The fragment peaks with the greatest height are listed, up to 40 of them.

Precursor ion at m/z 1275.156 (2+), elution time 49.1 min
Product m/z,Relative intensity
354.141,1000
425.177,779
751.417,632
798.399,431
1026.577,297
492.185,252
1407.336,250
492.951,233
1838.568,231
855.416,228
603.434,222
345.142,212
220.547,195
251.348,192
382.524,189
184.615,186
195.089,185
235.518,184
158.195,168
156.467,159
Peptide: (pyro)-QNQALNTEVGSGLIDFKPFFAAAK
Confidence: possible
Observed mass: 2548.297 Da
Fragment annotation:
- int. NTE, 345.142
- b3, 354.141
- b4, 425.177
- y7, 751.417
- y9, 1026.577

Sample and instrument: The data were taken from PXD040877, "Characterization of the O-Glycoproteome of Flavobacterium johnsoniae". Species sampled: Flavobacterium johnsoniae UW101. Sample details: strain: UW101; extract: SDS-PAGE gel bands, trypsin digest. Protease: trypsin. Run on Orbitrap Fusion Lumos.